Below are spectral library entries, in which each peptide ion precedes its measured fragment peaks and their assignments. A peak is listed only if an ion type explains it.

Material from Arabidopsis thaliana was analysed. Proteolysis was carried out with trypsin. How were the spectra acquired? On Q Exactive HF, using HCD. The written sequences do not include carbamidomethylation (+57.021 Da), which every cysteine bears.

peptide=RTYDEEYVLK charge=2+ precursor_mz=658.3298
129.102|47 y1-H2O
130.086|37 y1-NH3
136.076|63 immonium Y
147.113|68 y1
242.186|10 y2-H2O
260.197|81 y2
359.265|12 y3
479.201|9 b7++
522.329|14 y4
536.246|26 b4
651.378|4 y5
665.290|11 b5
780.416|5 y6
794.331|64 b6
929.404|5 a7
957.396|71 b7
1028.462|31 a8
1056.466|100 b8
1141.541|17 y9-H2O
1169.548|47 b9
Probability: 99%

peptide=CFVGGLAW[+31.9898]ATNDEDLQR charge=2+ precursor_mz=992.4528
120.081|6 immonium F
175.119|26 y1
280.111|98 a2
303.178|7 y2
308.106|100 b2
379.181|7 a3
407.175|43 b3
416.265|24 y3
531.287|15 y4
634.298|12 b6
660.331|21 y5
775.359|8 y6
889.405|19 y7
990.447|28 y8
1061.483|33 y9
1262.534|22 y10-NH3
1279.557|20 y10
1350.594|45 y11
1463.678|6 y12
1520.684|16 y13
1577.703|42 y14
Probability: 90%